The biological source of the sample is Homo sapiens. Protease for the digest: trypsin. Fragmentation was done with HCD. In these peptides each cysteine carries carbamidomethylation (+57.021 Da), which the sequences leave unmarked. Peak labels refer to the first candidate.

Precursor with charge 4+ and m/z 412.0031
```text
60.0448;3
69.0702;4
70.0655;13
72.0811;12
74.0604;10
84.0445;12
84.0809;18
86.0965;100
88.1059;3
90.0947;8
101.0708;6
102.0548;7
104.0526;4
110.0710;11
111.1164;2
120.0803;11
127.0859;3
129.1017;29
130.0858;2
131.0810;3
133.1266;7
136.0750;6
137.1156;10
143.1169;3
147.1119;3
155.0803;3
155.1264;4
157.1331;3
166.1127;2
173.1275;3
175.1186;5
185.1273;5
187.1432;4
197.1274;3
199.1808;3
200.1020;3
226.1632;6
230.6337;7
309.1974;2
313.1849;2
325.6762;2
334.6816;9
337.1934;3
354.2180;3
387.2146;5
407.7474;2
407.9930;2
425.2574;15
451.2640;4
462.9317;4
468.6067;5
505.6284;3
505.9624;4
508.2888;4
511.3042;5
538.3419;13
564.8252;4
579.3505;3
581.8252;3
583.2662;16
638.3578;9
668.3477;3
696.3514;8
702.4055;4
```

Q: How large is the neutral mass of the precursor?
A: The expression (m/z − 1.00728) × 4 evaluates to 1643.983 Da.

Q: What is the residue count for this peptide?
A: 13 amino acid residues.

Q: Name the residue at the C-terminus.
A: Arginine [R].

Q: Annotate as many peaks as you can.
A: 175.1186 (y1) | 166.1127 (y2^2) | 230.6337 (y3^2) | 387.2146 (y6^2) | 451.2640 (y7^2) | 564.8252 (y9^2) | 638.3578 (y10^2) | 702.4055 (y11^2) | 468.6067 (y11^3) | 511.3042 (y12^3) | 407.7474 (prec-NH3^4) | 84.0445 (imm(E-H2O)) | 84.0809 (imm(K-NH3)) | 86.0965 (imm(L/I)) | 102.0548 (imm(E)) | 120.0803 (imm(F))

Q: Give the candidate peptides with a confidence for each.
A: LKKFLNKLAEERR
Match confidence: confident

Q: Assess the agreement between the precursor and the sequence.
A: The computed m/z is 412.0032; the error is therefore -0.1 ppm.

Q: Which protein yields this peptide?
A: Matrin-3 (MATR3, P43243), residues 830 to 842.

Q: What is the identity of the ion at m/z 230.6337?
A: m/z 230.6337 represents y3^2, namely the last 3 residues (ERR), charge 2+.